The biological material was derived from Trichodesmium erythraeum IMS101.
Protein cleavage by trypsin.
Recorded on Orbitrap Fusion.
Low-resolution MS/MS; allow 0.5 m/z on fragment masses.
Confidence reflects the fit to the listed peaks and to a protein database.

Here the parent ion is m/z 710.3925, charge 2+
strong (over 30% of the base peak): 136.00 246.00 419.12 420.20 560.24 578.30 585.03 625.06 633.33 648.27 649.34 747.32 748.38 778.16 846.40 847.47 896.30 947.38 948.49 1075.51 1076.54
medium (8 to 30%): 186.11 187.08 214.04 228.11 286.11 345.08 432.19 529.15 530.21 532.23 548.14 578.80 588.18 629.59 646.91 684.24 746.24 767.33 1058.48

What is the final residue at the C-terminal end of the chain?
R, arginine.

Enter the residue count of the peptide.
12 residues in total.

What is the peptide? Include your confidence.
MNVQTVVTKPFR
P(correct): 99%
Alternatives: n/a

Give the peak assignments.
228.11 → b2-H2O
246.00 → b2
345.08 → b3
419.12 → y3
529.15 → y4-H2O or y9-H2O^2
530.21 → y4-NH3
578.80 → y10-H2O^2
588.18 → y10^2
648.27 → y5
747.32 → y6
748.38 → y6+i
846.40 → y7
947.38 → y8
948.49 → y8+i
1058.48 → y9-NH3
1075.51 → y9
1076.54 → y9+i

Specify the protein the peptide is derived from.
phosphoglucomutase (alpha-D-glucose-1,6-bisphosphate-dependent) (Tery_1084, Q116X2), residues 1 to 12.

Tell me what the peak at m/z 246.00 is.
m/z 246.00 is b2: the first 2 residues (MN), charge 1+.